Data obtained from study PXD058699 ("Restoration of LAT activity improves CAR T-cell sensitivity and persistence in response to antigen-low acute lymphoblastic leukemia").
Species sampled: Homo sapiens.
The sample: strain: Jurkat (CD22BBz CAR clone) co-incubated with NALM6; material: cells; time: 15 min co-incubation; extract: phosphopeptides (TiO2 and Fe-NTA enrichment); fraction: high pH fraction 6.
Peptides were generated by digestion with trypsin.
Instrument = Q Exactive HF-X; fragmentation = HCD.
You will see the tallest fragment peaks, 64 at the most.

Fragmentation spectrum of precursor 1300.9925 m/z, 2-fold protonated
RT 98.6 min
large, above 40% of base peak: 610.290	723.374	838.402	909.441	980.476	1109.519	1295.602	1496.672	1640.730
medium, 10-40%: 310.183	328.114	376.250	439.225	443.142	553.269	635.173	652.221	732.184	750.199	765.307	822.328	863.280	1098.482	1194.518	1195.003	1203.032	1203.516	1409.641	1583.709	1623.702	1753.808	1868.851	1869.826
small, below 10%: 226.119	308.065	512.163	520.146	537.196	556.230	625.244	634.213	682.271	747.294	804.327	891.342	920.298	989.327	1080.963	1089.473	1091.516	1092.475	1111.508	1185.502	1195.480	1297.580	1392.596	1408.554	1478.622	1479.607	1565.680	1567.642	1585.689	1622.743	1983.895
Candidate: S(+79.97)AS(+79.97)PDDDLGSSNWEAADLGNEER(+6.02) [confident]
Modified residues: phosphorylation on S1, phosphorylation on S3 and a heavy SILAC label on R23
Molecular formula: C92[13C]6H149N29O50P2
Calculated mass: 2599.9685 Da
Share of listed intensity explained: 76%
Bond coverage: 17 of 22
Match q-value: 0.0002
Measured neutral mass: 2599.970 Da
Residues whose order the peaks leave open: S1-S3, P4-D6, E22-R23
Ions assigned:
mz,ion
980.476,y9
1640.730,y15
723.374,y6
610.290,y5
838.402,y7
909.441,y8
1109.519,y10
1496.672,y13
1295.602,y11
1583.709,y14
1409.641,y12
1753.808,y16
443.142,int(PDDD)
1098.482,y20^2+
750.199,b7-H3PO4
310.183,y2
863.280,b8-H3PO4
1868.851,y17
1623.702,y15-NH3
439.225,y3
553.269,y4
328.114,int(PDD)
635.173,b6-H3PO4
1089.473,y20-H2O^2+
1091.516,y10-H2O
520.146,b5-H3PO4
920.298,b9-H3PO4
556.230,int(PDDDL)
308.065,b3-H3PO4